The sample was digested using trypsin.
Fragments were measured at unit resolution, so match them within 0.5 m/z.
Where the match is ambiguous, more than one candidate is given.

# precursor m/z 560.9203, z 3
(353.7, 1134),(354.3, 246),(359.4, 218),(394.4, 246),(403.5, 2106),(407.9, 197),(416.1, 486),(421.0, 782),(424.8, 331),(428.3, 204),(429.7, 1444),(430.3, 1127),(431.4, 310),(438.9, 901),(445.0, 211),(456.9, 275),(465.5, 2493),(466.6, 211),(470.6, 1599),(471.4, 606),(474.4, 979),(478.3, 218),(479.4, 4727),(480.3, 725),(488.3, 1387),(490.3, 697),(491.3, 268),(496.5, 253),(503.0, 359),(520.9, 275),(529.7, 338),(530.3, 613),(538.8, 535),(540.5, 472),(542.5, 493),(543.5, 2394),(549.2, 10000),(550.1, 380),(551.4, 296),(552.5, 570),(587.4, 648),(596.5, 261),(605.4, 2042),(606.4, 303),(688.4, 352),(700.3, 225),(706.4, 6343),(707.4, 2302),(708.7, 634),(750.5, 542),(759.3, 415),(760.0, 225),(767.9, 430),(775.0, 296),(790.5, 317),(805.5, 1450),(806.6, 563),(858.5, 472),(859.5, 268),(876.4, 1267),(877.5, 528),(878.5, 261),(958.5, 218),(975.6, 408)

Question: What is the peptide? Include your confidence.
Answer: YTDHSNGTVTDNQTK (confident)

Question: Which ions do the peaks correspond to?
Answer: y6^2 (353.7), y7^2 (403.5), b8-18^2 (429.7), b8^2 (438.9), b9-18^2 (479.4), b9^2 (488.3), y4 (490.3), y4 iso1 (491.3), y5 (605.4), y5 iso1 (606.4), y6-18 (688.4), y6 (706.4), y6 iso1 (707.4), b14^2 (767.9), y7 (805.5), y7 iso1 (806.6), b8 (876.4), b8 iso1 (877.5), b9 (975.6)

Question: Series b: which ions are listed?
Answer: b8, b9 and b14.

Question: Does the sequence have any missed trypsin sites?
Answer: There are none.

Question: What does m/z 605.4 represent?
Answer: The peak at m/z 605.4 comes from y5, that is, the last 5 residues (DNQTK), charge 1+.